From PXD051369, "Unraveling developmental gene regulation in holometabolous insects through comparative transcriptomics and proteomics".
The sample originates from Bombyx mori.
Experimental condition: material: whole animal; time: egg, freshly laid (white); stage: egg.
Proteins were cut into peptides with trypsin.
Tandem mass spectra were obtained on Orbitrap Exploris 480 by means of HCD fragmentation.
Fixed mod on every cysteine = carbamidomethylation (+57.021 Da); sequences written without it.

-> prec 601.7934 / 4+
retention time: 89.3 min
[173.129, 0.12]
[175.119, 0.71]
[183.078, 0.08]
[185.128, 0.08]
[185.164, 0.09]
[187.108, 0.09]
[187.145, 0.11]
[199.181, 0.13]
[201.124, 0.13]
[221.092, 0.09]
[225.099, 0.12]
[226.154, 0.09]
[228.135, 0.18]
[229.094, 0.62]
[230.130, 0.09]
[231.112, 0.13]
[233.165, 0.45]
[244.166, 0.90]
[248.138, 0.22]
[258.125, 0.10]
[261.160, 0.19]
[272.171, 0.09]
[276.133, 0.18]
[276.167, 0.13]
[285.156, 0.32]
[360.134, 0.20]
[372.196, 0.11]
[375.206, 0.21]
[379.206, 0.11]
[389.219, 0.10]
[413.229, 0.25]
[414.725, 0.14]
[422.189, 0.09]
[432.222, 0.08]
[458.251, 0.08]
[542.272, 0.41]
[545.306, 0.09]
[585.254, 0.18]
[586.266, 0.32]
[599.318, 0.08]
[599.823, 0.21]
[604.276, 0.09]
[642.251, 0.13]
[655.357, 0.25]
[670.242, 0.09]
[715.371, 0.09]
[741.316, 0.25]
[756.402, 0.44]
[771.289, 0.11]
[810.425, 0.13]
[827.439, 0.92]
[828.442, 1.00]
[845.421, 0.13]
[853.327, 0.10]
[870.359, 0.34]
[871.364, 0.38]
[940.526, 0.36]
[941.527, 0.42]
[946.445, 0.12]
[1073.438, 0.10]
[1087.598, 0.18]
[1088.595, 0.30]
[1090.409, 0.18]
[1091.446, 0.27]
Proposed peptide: VTSHSNDEYGVQFIATIEHTR
Certainty: secure
Molecular formula: C104H158N30O36; Error: -0.4 ppm; Observed mass: 2403.144 Da
Ion assignments: a2 (173.129), y1 (175.119), b2 (201.124), y2 (276.167), GVQ internal (285.156), VQF internal (375.206), QFI internal (389.219), y3 (413.229), GVQF internal (432.222), y4 (542.272), b11-H2O++ (586.266), y10-H2O++ (599.318), y10-NH3++ (599.823), y5 (655.357), b7 (741.316), y6 (756.402), y7-NH3 (810.425), y7 (827.439), b8-NH3 (853.327), b8 (870.359), b8 isotope (871.364), y8 (940.526), y8 isotope (941.527), b10-NH3 (1073.438), y9 (1087.598)